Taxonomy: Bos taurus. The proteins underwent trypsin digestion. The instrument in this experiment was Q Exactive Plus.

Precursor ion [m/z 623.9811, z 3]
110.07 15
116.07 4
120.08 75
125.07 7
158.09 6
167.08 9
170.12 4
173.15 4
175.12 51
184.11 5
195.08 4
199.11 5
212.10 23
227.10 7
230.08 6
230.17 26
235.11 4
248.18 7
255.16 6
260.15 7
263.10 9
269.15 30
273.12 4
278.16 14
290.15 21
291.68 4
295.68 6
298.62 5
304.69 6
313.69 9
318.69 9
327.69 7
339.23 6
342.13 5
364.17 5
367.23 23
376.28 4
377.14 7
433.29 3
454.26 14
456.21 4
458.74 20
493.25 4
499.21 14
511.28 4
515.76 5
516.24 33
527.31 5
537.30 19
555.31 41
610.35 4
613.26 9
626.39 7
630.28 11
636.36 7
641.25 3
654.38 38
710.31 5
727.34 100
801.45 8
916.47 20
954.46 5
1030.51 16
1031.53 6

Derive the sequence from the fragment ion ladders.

Since the precursor at m/z 623.9811 has charge 3+, its neutral mass is 1868.921 Da.

y series (read from the C-terminus; start 19.018, water plus a proton):
y1 175.12: +156.10 = R
y2 290.15: +115.03 = D
y4 516.24: +226.09 = tentatively E + P, order unknown
y5 630.28: +114.04 = N
y6 727.34: +97.06 = P
y8 954.46: +227.12 = tentatively A + R, or L/I + N, or Q + V, order unknown
End of the y ladder to MH+: 915.47 = a gap, left open

Beginning at a proton (1.007), read the b ions from the N-terminus:
b1 367.23: +366.22 = H with the terminal +229.16
b2 454.26: +87.03 = S
b3 555.31: +101.05 = T
b4 654.38: +99.07 = V
b5 801.45: +147.07 = F
b6 916.47: +115.02 = D
b7 1030.51: +114.04 = N

Joining the ladders at b 1030.51 and y 727.34: 113.09 = L/I

Combined: [+229.1629]-HSTVFDNLPN[gap 226.09]DR. These steps give only the mass of each gap. Any L could be I.

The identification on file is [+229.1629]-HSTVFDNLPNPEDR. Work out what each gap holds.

PE accounts for the 226.09 gap (calc. 226.095).
The whole peptide comes to 1868.922 Da, against 1868.921 measured.

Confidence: very high
Peak identities: 110.07 -> imm(H), 120.08 -> imm(F), 158.09 -> y1-NH3, 175.12 -> y1, 184.11 -> int. PN-CO, 199.11 -> int. PE-CO, 212.10 -> int. PN, 227.10 -> int. PE, 230.08 -> int. DN, 230.17 -> tag ion, 235.11 -> int. FD-CO, 263.10 -> int. FD, 269.15 -> b3-H2O++, 273.12 -> y2-NH3, 278.16 -> b3++, 290.15 -> y2, 318.69 -> b4-H2O++, 327.69 -> b4++, 339.23 -> a1, 342.13 -> int. PED, 364.17 -> y6++, 367.23 -> b1, 377.14 -> int. FDN, 454.26 -> b2, 458.74 -> b6++, 499.21 -> y4-NH3, 515.76 -> b7++, 516.24 -> y4, 527.31 -> a3, 537.30 -> b3-H2O, 555.31 -> b3, 613.26 -> y5-NH3, 626.39 -> a4, 630.28 -> y5, 636.36 -> b4-H2O, 654.38 -> b4, 710.31 -> y6-NH3, 727.34 -> y6, 801.45 -> b5, 916.47 -> b6, 954.46 -> y8, 1030.51 -> b7